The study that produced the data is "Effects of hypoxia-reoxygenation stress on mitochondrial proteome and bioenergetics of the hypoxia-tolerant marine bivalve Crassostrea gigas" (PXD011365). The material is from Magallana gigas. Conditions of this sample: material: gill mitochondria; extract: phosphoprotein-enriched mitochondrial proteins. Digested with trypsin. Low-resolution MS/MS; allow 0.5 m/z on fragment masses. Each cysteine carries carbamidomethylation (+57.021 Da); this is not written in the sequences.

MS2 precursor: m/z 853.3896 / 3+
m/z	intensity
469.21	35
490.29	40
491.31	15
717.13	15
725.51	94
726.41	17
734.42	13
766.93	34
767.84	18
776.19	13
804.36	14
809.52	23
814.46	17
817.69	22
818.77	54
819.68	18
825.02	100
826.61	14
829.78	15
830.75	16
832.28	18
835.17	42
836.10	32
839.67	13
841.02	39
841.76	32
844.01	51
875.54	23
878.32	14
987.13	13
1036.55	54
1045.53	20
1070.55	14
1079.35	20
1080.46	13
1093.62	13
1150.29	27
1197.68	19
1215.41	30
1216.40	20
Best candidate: NPMFSAETPTGTQTANTPQDPPQQ
Reliability: 0.60
Neutral mass: 2557.147 Da
Fragment annotation: 469.21 (y4), 490.29 (b4), 491.31 (b4 13C), 809.52 (y7), 825.02 (b16²⁺), 875.54 (b17²⁺), 878.32 (b8), 1036.55 (b20-H2O²⁺), 1045.53 (b20²⁺), 1197.68 (b23-H2O²⁺)